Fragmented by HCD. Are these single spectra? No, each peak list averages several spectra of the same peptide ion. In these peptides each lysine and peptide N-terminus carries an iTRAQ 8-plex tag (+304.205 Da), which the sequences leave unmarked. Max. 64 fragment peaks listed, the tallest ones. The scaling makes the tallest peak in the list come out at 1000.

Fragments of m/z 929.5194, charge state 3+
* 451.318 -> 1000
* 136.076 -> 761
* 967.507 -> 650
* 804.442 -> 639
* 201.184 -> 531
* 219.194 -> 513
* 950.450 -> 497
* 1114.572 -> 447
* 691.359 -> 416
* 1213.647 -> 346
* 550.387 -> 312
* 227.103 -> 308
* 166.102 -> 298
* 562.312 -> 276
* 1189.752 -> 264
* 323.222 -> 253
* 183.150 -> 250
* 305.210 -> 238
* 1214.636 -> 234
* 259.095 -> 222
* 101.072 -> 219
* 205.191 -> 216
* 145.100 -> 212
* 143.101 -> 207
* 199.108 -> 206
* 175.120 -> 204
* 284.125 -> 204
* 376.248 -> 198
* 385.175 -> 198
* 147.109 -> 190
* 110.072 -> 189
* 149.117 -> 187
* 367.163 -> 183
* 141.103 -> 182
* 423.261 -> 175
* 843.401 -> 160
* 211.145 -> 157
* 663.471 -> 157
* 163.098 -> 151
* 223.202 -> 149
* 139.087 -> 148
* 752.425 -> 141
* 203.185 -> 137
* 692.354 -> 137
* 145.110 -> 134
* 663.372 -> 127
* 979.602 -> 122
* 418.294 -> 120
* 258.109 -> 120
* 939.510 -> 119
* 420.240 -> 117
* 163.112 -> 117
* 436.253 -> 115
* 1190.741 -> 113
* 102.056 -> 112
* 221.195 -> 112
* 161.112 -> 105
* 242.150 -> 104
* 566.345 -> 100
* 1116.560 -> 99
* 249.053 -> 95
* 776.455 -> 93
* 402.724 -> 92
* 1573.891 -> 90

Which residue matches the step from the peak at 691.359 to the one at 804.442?
Difference 113.083, in line with leucine or isoleucine (L/I) (residue mass 113.084).

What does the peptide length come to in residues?
The peptide is 20 residues long.

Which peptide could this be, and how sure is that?
AADEIYFVPEGTPLSTQLVK
Est. probability: 99%
Also possible: none

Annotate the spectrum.
Q immonium (101.072), E immonium (102.056), Y immonium (136.076), int(PEG) (284.125), intact tag (305.210), b1 (376.248), int(PEGT) (385.175), y1 (451.318), y2 (550.387), b3 (562.312), a4 (663.372), y3 (663.471), b4 (691.359), b4 isotope (692.354), a5 (776.455), b5 (804.442), a6 (939.510), b6 (967.507), y6 (979.602), b7 (1114.572), y8 (1189.752), y8 isotope (1190.741), b8 (1213.647), b8 isotope (1214.636), y12 (1573.891)

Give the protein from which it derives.
UPF0053 inner membrane protein YfjD (yfjD, P37908), residues 275 to 294.

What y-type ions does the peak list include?
y1, y2, y3, y6, y8 and y12.

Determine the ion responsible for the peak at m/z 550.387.
The ion at m/z 550.387 is y2, corresponding to the last 2 residues (VK), charge 1+.